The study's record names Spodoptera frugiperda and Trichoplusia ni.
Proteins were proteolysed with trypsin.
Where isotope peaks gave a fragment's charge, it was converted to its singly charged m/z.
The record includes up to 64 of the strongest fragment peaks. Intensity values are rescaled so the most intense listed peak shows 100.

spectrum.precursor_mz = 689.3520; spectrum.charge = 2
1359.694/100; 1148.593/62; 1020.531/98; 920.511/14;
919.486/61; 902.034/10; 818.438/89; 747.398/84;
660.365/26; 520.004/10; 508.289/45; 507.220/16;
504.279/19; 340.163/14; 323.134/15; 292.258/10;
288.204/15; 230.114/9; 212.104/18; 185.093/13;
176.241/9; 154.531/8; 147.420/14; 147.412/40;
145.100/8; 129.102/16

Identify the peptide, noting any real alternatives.
QTQTTASGVSELR
Certainty: 99%

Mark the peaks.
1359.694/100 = ?; 1148.593/62 = y11; 1020.531/98 = y10; 920.511/14 = ?;
919.486/61 = y9; 902.034/10 = ?; 818.438/89 = y8; 747.398/84 = y7;
660.365/26 = y6; 520.004/10 = ?; 508.289/45 = ?; 507.220/16 = ?;
504.279/19 = y4; 340.163/14 = b3-H2O; 323.134/15 = ?; 292.258/10 = ?;
288.204/15 = y2; 230.114/9 = b2; 212.104/18 = b2-H2O; 185.093/13 = ?;
176.241/9 = ?; 154.531/8 = ?; 147.420/14 = ?; 147.412/40 = ?;
145.100/8 = ?; 129.102/16 = ?

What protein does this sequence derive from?
Cytoplasmic dynein 1 intermediate chain isoform X1 (LOC118268123, A0A9R0EBU8, Spodoptera frugiperda), residues 134 to 146; the same sequence is also encoded elsewhere (other genes: 2).